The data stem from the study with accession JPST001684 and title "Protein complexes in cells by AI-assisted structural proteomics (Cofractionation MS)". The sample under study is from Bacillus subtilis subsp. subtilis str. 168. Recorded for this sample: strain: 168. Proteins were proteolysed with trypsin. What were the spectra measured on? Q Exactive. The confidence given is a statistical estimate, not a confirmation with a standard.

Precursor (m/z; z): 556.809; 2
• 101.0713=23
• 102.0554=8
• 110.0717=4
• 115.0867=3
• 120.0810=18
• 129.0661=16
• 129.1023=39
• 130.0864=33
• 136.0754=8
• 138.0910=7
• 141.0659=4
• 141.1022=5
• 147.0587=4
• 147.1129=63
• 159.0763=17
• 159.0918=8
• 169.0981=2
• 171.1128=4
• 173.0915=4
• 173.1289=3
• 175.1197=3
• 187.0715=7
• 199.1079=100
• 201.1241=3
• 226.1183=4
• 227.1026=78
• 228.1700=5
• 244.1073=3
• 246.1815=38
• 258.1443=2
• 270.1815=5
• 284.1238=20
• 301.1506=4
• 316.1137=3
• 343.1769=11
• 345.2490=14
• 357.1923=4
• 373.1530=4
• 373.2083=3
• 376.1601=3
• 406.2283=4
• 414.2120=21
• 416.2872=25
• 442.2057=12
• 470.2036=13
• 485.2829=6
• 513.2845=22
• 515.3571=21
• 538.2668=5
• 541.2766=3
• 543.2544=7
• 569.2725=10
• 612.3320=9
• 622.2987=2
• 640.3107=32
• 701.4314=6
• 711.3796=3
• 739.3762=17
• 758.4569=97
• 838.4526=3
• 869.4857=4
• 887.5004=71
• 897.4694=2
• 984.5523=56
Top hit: GAPEGWVAVVK [secure]
PTMs: none
Molecular formula: C52H81N13O14
Monoisotopic mass: 1111.6026 Da
Share of listed intensity explained: 84%
From protein: Large ribosomal subunit protein uL16 (rplP, P14577)
Protein positions: 88-98
Species: Bacillus subtilis
Neutral mass: 1111.603 Da
Stretches of unproven order: G1-A2
Fragment assignments: 147.1129: y1 | 246.1815: y2 | 345.2490: y3 | 416.2872: y4 | 515.3571: y5 | 701.4314: y6 | 758.4569: y7 | 887.5004: y8 | 984.5523: y9 | 129.0661: b2 | 226.1183: b3 | 129.1023: y1-H2O | 130.0864: y1-NH3 | 228.1700: y2-H2O | 869.4857: y8-H2O | 101.0713: a2 | 141.1022: internal AP-CO | 159.0763: internal EG-CO | 169.0981: internal AP | 171.1128: internal VA | 187.0715: internal EG | 199.1079: internal PE-CO | 227.1026: internal PE | 244.1073: internal GW | 270.1815: internal VAV | 284.1238: internal PEG | 343.1769: internal GWV | 357.1923: internal WVA | 373.1530: internal EGW | 414.2120: internal GWVA | 470.2036: internal PEGW | 569.2725: internal PEGWV | 640.3107: internal PEGWVA | 102.0554: immonium E | 159.0918: immonium W